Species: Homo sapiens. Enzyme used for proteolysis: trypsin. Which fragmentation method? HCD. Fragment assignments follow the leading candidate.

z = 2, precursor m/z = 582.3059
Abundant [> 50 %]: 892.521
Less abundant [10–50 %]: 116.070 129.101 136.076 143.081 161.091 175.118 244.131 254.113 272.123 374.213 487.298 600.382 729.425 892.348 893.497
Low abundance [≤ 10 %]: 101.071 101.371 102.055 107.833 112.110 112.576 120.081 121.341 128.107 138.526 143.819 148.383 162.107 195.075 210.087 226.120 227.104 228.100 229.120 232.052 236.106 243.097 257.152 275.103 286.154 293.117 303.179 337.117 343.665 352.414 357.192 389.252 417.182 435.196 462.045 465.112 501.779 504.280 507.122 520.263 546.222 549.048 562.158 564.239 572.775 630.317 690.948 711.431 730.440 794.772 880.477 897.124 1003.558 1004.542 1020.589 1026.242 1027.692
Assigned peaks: 175.118 is y1 +R, 303.179 is y2 +Q, 374.213 is y3 +A, 487.298 is y4 +I, 600.382 is y5 +L, 729.425 is y6 +E, 272.123 is b2 +[+42.0106]-TQ, 286.154 is y2-NH3, 357.192 is y3-NH3, 254.113 is b2-H2O, 417.182 is b3-H2O, 546.222 is b4-H2O, 116.070 is a1, 244.131 is a2, 101.071 is imm. Q, 102.055 is imm. E, 136.076 is imm. Y
Likeliest peptide: [+42.0106]-TQYELIAQR, 99%
PTMs: acetylation on the N-terminus
Mass error: -0.9 ppm
Share of listed intensity explained: 41%
Bond coverage: 7 of 8
Taxon: Homo sapiens
Measured neutral mass: 1162.597 Da